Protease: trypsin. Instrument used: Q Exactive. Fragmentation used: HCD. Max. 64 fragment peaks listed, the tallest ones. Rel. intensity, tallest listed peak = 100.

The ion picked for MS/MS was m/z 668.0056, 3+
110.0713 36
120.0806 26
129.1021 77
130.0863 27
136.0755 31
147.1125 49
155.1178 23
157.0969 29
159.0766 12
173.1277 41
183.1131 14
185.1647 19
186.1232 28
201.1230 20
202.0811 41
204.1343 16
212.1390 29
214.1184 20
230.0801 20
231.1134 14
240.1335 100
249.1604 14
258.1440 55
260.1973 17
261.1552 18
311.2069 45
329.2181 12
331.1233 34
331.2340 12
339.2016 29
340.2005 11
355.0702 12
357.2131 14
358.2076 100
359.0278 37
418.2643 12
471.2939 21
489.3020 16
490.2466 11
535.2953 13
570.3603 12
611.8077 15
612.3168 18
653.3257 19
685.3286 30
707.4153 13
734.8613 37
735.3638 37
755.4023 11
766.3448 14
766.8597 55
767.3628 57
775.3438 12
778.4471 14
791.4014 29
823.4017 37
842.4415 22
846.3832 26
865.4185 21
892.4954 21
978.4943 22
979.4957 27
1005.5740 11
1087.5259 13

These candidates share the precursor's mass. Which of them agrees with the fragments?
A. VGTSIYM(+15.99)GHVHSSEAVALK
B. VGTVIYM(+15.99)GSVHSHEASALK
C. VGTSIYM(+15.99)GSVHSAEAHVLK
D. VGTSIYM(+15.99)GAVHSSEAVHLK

Option B.

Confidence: 0.99
Ion assignments: 110.0713 imm. H | 129.1021 a2 | 130.0863 y1-NH3 | 136.0755 imm. Y | 147.1125 y1 | 157.0969 b2 | 159.0766 int. GT | 201.1230 y4-NH3++ | 240.1335 b3-H2O | 258.1440 b3 | 260.1973 y2 | 329.2181 a4 | 331.2340 y3 | 339.2016 b4-H2O | 357.2131 b4 | 418.2643 y4 | 471.2939 y5-H2O | 489.3020 y5 | 490.2466 y9++ | 611.8077 y12++ | 653.3257 y13-CH4SO++ | 685.3286 y13++ | 734.8613 y14-CH4SO++ | 735.3638 y14-CH4SO++ isotope | 755.4023 y7 | 766.8597 y14++ | 767.3628 y14++ isotope | 791.4014 y15-CH4SO++ | 823.4017 y15++ | 842.4415 y8 | 979.4957 y9
Apparently also in the isolation window: SNELNAHVLPGGK, 2+, precursor 668.35. Ions: 202.0811 b2 | 204.1343 y2 | 261.1552 y3 | 331.1233 b3 | 358.2076 y4 | 570.3603 y6 | 707.4153 y7 | 766.3448 b7 | 865.4185 b8 | 892.4954 y9 | 978.4943 b9